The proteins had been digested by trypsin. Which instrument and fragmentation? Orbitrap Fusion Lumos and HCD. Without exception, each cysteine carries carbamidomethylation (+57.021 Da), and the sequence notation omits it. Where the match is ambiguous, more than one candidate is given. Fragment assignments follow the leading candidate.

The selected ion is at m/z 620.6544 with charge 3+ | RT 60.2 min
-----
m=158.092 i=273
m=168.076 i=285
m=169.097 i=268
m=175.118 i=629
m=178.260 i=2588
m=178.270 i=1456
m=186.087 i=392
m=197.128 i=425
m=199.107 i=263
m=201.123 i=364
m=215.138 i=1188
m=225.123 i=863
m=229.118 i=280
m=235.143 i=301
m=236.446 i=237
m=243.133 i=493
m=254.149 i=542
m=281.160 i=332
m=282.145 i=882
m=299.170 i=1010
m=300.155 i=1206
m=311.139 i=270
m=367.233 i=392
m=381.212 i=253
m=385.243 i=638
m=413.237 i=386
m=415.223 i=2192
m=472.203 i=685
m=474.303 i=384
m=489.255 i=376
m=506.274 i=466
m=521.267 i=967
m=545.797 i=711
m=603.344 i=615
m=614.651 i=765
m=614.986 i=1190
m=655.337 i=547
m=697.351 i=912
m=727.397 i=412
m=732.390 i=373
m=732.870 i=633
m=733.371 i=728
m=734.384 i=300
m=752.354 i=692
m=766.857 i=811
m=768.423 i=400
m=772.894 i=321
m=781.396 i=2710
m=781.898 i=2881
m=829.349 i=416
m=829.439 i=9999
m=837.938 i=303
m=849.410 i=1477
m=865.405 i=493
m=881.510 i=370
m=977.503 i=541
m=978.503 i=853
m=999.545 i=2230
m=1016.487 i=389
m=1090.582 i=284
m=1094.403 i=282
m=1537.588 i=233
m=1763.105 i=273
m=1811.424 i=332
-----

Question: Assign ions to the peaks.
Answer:
- 781.898: y14^2+ iso1
- 781.396: y14^2+
- 849.410: y7
- 614.986: precursor-H2O^3+ iso1
- 299.170: b3
- 521.267: y14^3+
- 697.351: y12^2+
- 282.145: b3-NH3
- 614.651: precursor-H2O^3+
- 733.371: y13^2+ iso1
- 545.797: y9^2+
- 752.354: b8-H2O
- 472.203: int. PATSD
- 732.870: y13^2+
- 175.118: y1
- 655.337: b7
- 977.503: y8
- 506.274: y4
- 186.087: b2
- 489.255: y8^2+
- 201.123: int. SL
- 281.160: b3-H2O
- 837.938: y15^2+
- 734.384: y6
- 168.076: b2-H2O
- 1090.582: y9
- 229.118: int. DI
- 158.092: a2
- 169.097: int. PA

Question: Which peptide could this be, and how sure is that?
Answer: QGLPATSDIKDIDSLMR
Probability: 99%
Further peaks fit a co-eluting peptide: ELGLPEELVSR, charge 2, m/z 621.34; its peaks: b2 243.133, b3 300.155, b4 413.237, y4 474.303, y5 603.344, y6 732.390, y7 829.439, y9 999.545